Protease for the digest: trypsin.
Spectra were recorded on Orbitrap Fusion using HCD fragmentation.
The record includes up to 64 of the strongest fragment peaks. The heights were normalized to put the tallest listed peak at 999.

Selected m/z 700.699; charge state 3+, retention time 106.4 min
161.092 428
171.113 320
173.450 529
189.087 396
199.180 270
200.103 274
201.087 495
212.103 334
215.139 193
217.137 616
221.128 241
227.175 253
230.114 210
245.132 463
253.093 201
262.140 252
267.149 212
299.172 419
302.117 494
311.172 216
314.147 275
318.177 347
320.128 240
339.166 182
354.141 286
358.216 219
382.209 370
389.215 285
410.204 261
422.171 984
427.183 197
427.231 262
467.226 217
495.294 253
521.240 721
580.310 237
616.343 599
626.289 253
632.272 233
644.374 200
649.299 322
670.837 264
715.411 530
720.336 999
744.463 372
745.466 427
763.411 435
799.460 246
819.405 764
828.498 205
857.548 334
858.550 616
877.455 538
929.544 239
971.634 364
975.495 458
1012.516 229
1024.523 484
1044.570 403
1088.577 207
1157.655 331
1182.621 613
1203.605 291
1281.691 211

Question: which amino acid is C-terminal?
Lysine (K).

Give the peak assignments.
262.140 is y2 +DK, 422.171 is y3 +C(cam), 521.240 is y4 +V, 649.299 is y5 +Q, 720.336 is y6 +A, 819.405 is y7 +V, 410.204 is y7++, 975.495 is y9 +GV, 1088.577 is y10 +L, 1203.605 is y11 +D, 670.837 is y12++ +H, 189.087 is b2 +TS, 320.128 is b3 +M, 1012.516 is b9, 1182.621 is b11 +LG, 1281.691 is b12 +V, 632.272 is y5-NH3, 302.117 is b3-H2O, 161.092 is a2, 299.172 is internal VAQ, 354.141 is internal THD, 358.216 is internal MLL, 467.226 is internal ITHD

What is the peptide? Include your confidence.
TSMLLITHDLGVVAQVC(cam)DK
Confidence in the match: 0.99

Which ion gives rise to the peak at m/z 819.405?
The ion y7 accounts for m/z 819.405: the last 7 residues (VAQVCDK), charge 1+.